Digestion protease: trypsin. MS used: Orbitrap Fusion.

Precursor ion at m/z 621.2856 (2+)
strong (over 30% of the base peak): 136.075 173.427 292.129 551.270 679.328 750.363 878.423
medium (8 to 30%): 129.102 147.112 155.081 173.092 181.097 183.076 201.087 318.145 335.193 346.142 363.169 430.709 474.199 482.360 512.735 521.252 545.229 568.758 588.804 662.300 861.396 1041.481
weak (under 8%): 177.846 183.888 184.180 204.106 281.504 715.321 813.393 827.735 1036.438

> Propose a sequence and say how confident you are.
EAYQAQSESTK 99%

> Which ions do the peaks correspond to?
147.11 [y1 +K]; 335.19 [y3 +ST]; 551.27 [y5 +SE]; 679.33 [y6 +Q]; 750.36 [y7 +A]; 878.42 [y8 +Q]; 1041.48 [y9 +Y]; 521.25 [y9(2+)]; 201.09 [b2 +EA]; 129.10 [y1-H2O]; 662.30 [y6-NH3]; 861.40 [y8-NH3]; 430.71 [y8-H2O(2+)]; 512.74 [y9-NH3(2+)]; 183.08 [b2-H2O]; 346.14 [b3-H2O]; 474.20 [b4-H2O]; 545.23 [b5-H2O]; 173.09 [a2]; 292.13 [int YQ]; 363.17 [int AYQ]; 136.08 [immonium Y]

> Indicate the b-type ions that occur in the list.
b2.

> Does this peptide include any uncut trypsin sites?
No, none.

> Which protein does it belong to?
ABC transporter, ATP-binding protein (CLOSTASPAR_05583, C0D8I5, [Clostridium] asparagiforme), residues 493 to 503.